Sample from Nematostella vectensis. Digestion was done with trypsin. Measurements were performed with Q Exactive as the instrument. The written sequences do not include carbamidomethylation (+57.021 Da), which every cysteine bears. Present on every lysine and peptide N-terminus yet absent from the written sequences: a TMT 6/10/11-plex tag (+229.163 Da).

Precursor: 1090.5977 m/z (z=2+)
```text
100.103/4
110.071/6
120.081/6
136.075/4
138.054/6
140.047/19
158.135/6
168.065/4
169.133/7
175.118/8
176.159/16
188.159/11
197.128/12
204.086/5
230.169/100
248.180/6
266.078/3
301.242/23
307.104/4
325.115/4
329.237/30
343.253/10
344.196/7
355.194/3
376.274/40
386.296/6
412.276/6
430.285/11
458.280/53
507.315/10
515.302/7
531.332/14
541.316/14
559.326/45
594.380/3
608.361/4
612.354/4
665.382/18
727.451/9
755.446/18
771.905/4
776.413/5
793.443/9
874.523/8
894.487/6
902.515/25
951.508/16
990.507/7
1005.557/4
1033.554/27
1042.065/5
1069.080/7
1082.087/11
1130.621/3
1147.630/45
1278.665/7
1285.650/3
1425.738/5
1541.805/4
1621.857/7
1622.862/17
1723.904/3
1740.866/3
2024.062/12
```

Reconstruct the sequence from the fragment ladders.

For the precursor at m/z 1090.5977 in charge state 2+, the neutral mass is 2179.181 Da.

Beginning at water plus a proton (19.018), read the y ions from the C-terminus:
y1 376.274: +357.256 = K(+229.16)
y2 507.315: +131.041 = M
y3 608.361: +101.046 = T
y4 665.382: +57.021 = G
y5 793.443: +128.061 = Q
y6 894.487: +101.044 = T
y7 951.508: +57.021 = G
y9 1147.630: +196.122 = a gap that fits P + V (order open)
y10 1278.665: +131.035 = M
y11 1425.738: +147.073 = F
y13 1621.857: +196.119 = a gap that fits P + V (order open)
Gap from the last y ion to MH+: 558.33 = a gap, left open

The b series goes from the N-terminus, and its starting value is a proton (1.007):
b1 329.237: +328.230 = V with the terminal +229.16
b2 458.280: +129.043 = E
b3 559.326: +101.046 = T
b5 755.446: +196.120 = a gap that fits P + V (order open)
b6 902.515: +147.069 = F
b7 1033.554: +131.039 = M

Combined: VET(196.120 Da)FM(196.122 Da)GTQGTMK. These steps give only the mass of each gap.

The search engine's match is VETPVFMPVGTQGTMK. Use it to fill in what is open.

PV weighs 196.121, for the gap of 196.120.
PV weighs 196.121, for the gap of 196.122.
The peptide's calculated mass is 2179.179 Da.

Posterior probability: 99%
Matched peaks: 376.274 y1; 507.315 y2; 608.361 y3; 665.382 y4; 793.443 y5; 894.487 y6; 951.508 y7; 1147.630 y9; 1278.665 y10; 1425.738 y11; 1621.857 y13; 329.237 b1; 458.280 b2; 559.326 b3; 755.446 b5; 902.515 b6; 1033.554 b7; 776.413 y5-NH3; 541.316 b3-H2O; 301.242 a1; 430.285 a2; 531.332 a3; 727.451 a5; 874.523 a6; 1005.557 a7; 1082.087 precursor-NH3 2+; 169.133 internal PV-CO; 197.128 internal PV; 344.196 internal PVF; 355.194 internal PVGT; 120.081 F immonium; 230.169 intact tag